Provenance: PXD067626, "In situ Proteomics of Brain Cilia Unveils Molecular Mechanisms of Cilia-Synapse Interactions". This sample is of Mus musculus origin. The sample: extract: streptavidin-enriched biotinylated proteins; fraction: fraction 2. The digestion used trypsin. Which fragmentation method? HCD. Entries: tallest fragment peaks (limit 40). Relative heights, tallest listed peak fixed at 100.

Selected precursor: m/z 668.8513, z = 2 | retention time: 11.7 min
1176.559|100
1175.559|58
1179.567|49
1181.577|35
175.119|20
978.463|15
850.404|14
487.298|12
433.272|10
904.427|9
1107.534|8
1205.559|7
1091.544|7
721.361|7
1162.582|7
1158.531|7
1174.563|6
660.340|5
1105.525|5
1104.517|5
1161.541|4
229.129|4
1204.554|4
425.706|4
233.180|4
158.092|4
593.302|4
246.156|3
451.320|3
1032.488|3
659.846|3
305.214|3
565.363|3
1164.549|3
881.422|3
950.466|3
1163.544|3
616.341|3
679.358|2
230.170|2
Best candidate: [TMTpro]-QC[Carbamidomethyl]QEQIAR [0.99]
Modifications: a TMTpro tag on the N-terminus and carbamidomethylation on C2 | Molecular formula: C48[13C]7H94N16[15N]2O18S | Share of listed intensity explained: 30% | Cleavages seen: 7 of 7 | Order not fixed by the main ion series: none
Fragment assignments: 175.119 (y1+) | 978.463 (b5+) | 850.404 (b4+) | 487.298 (y4+) | 433.272 (b1+) | 904.427 (y7+) | 1091.544 (b6+) | 721.361 (b3+) | 1162.582 (b7+) | 660.340 (p-NH3++) | 229.129 (y2-NH3+) | 158.092 (y1-NH3+) | 593.302 (b2+) | 246.156 (y2+) | 659.846 (p-H2O++) | 305.214 (intact tag) | 950.466 (a5+) | 616.341 (y5+)